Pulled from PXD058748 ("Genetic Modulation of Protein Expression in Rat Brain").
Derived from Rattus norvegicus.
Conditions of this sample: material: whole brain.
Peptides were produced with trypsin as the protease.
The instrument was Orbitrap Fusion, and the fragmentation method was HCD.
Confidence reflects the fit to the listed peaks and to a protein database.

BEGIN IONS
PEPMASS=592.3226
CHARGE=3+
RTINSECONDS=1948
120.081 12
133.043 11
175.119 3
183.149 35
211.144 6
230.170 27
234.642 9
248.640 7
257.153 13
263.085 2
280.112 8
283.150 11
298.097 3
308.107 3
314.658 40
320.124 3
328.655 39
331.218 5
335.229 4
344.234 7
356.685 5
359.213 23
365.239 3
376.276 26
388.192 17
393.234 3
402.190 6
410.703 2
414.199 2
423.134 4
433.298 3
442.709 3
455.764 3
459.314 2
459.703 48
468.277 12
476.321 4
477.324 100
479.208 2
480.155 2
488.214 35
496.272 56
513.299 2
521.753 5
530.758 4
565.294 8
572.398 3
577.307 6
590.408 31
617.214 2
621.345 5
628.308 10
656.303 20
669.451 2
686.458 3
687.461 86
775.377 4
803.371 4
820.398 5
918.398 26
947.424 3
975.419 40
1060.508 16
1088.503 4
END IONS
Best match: [TMT6plex]-EHC[Carbamidomethyl]FDGIPITK[TMT6plex] 0.99
Error: -1.7 ppm
Explained intensity: 82%
Bonds covered: 10 of 10
Measured neutral mass: 1773.946 Da
Order not shown by the fragments: none
Peak annotations: 477.32 [y2]; 687.46 [y4]; 496.27 [b2]; 459.70 [b5(2+)]; 975.42 [b6]; 328.66 [b3(2+)]; 488.21 [b6(2+)]; 183.15 [IP-CO internal]; 590.41 [y3]; 230.17 [cleaved tag]; 918.40 [b5]; 376.28 [y1]; 359.21 [b1]; 656.30 [b3]; 1060.51 [a7]; 468.28 [a2]; 120.08 [Imm-F]; 133.04 [Imm-C(cam)]; 628.31 [a3]; 280.11 [C[Carbamidomethyl]F-CO internal]; 344.23 [y4(2+)]; 248.64 [b2(2+)]; 402.19 [b4(2+)]; 211.14 [IP internal]; 331.22 [a1]; 1088.50 [b7]; 423.13 [C[Carbamidomethyl]FD internal]; 803.37 [b4]; 775.38 [a4]; 335.23 [y4-H2O(2+)]; 947.42 [a6]; 320.12 [FDG internal]; 572.40 [y3-H2O]; 308.11 [C[Carbamidomethyl]F internal]; 298.10 [HC[Carbamidomethyl] internal]; 459.31 [y2-H2O]; 669.45 [y4-H2O]; 479.21 [b6-H2O(2+)]; 480.16 [C[Carbamidomethyl]FDG internal]